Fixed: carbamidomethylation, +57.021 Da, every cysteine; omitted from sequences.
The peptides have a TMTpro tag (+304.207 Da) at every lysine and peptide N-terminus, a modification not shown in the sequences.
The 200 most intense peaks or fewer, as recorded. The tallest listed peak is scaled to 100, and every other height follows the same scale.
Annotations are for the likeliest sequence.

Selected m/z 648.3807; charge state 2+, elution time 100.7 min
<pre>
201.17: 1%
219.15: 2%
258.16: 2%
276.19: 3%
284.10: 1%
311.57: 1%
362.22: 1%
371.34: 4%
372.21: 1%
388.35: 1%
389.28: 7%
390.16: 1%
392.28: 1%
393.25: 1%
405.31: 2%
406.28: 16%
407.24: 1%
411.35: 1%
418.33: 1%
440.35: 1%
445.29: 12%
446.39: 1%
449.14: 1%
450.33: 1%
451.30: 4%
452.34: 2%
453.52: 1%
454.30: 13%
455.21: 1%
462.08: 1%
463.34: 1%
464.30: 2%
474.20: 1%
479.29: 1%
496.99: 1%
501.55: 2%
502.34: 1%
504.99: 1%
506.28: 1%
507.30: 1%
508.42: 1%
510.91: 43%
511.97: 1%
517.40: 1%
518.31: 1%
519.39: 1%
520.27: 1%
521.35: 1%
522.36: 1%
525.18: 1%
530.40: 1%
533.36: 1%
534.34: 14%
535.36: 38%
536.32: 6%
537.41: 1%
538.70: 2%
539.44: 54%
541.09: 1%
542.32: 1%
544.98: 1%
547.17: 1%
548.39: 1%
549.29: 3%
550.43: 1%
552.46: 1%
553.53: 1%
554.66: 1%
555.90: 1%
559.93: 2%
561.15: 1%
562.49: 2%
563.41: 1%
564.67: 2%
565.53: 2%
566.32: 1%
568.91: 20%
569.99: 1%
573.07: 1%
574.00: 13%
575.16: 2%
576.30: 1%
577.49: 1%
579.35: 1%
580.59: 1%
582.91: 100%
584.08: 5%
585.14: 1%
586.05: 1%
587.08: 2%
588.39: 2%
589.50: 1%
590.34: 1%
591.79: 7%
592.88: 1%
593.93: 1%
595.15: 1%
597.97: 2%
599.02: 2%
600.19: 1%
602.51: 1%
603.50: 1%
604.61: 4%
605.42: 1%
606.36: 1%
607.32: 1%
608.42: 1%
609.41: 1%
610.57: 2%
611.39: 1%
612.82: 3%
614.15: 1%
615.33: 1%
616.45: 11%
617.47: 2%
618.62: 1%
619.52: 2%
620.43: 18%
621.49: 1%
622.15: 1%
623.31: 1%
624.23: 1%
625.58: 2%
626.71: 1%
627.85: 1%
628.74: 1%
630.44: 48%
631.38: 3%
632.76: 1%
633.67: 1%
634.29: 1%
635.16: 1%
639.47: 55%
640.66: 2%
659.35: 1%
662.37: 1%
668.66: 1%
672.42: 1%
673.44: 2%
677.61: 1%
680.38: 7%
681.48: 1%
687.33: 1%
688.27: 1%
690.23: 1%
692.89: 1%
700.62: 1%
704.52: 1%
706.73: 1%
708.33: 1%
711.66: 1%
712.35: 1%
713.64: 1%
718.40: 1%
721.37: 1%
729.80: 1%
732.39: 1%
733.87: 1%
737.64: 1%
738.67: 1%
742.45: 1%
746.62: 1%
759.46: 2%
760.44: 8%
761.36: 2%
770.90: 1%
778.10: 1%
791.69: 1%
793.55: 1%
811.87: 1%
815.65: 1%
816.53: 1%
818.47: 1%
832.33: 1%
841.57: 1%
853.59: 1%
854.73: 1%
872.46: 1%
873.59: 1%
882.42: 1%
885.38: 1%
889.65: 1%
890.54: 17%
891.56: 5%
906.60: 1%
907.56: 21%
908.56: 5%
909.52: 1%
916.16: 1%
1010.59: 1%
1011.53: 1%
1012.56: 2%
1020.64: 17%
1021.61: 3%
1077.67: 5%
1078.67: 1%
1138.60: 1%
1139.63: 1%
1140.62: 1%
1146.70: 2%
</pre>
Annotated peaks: 276.19 is y3+, 389.28 is y4+, 680.38 is y7+, 890.54 is y9+, 406.28 is b1+, 616.45 is b3+, 673.44 is b4+, 760.44 is b5+, 907.56 is b6+, 1020.64 is b7+, 1077.67 is b8+, 258.16 is y3-H2O+, 371.34 is y4-H2O+, 639.47 is precursor-H2O++, 372.21 is y4-H2O+ 13C, 390.16 is y4+ 13C, 407.24 is b1+ 13C, 617.47 is b3+ 13C, 681.48 is y7+ 13C, 761.36 is b5+ 13C, 891.56 is y9+ 13C, 908.56 is b6+ 13C, 1021.61 is b7+ 13C, 1078.67 is b8+ 13C
Ranked matches:
  TPIGSFLGSL, 99%
Precursor mass error: +0.9 ppm | Intensity explained: 26% | Backbone bonds with an ion: 7 of 9 | Protein: Acetyl-CoA acetyltransferase, mitochondrial (ACAT1, P24752) | Protein positions: 50-59 | Taxon: Homo sapiens | Observed mass: 1294.747 Da | Peptide ends: one end was not made by the enzyme

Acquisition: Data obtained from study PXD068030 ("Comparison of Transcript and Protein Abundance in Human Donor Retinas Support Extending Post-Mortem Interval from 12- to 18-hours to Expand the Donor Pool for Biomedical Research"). The analysed material came from Homo sapiens. Sample details: material: retina (macular punch inferior to fovea); mixed in multiplex: post-mortem interval 12 h and 18 h, 7 donors; fraction: high pH fraction 30% acetonitrile. Digest: trypsin. Acquisition: CID on Orbitrap Eclipse. Fragment m/z values are accurate only to about 0.5.